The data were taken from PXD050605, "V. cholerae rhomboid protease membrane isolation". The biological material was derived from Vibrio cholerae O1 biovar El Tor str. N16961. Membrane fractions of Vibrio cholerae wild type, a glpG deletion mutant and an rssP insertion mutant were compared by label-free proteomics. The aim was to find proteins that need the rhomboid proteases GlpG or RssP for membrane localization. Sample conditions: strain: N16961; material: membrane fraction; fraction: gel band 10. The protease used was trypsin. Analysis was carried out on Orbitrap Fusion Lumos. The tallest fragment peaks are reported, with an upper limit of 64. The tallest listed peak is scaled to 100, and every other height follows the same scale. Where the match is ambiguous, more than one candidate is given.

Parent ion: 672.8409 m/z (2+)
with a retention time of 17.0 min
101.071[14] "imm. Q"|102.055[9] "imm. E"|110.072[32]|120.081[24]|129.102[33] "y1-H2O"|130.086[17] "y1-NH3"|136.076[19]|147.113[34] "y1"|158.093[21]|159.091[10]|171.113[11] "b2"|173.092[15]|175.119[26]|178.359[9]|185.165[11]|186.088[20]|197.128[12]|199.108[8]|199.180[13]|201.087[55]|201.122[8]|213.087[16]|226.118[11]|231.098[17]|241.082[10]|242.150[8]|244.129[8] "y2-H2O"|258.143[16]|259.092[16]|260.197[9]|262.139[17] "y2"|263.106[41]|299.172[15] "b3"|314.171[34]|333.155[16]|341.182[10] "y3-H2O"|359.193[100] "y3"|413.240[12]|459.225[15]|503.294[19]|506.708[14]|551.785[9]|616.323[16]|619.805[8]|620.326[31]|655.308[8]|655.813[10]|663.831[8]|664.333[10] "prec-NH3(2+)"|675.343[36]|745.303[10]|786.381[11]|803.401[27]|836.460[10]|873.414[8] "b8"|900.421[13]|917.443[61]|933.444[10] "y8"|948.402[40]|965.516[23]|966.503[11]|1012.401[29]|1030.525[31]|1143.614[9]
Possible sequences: {"IGQLM(+15.99)ENAIPDK": 0.90}
Elemental formula: C57H97N15O20S
Theoretical neutral mass: 1343.6755 Da
Cleavages seen: 7 of 11
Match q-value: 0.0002
Order not fixed by the main ion series: I1-G2, M5-A8